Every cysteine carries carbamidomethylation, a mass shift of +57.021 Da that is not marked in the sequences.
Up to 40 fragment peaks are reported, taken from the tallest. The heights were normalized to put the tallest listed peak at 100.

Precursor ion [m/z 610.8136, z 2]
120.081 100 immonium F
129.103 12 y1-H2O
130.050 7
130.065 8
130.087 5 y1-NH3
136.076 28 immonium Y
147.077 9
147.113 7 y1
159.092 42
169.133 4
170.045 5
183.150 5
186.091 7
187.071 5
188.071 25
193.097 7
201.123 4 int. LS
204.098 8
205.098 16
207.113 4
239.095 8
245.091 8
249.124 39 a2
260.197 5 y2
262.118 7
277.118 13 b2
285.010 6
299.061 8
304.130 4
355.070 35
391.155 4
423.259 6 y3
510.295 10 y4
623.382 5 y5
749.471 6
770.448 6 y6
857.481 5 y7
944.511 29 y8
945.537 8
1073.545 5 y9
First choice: FESSFLSYLK (firm)
Cleavages seen: 9 of 9 | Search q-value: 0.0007 | Protein match: ATP synthase subunit alpha, mitochondrial (ATP1, P07251) | Position in protein: 501-510 | Taxon: Saccharomyces cerevisiae | Observed mass: 1219.613 Da | Specificity: one end was not made by the enzyme | Order taken from the database: none

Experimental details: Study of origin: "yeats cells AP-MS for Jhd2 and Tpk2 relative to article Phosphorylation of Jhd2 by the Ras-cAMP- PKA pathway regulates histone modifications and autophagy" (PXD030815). Organism(s): Saccharomyces cerevisiae. Conditions of this sample: material: affinity-purified protein complexes from cell lysate; medium: YPD rich medium; time: grown to OD600 1.0; extract: anti-FLAG or IgG bead affinity purification, on-bead trypsin digest. The digesting enzyme was trypsin. Note that the data were acquired on Q Exactive HF with HCD fragmentation.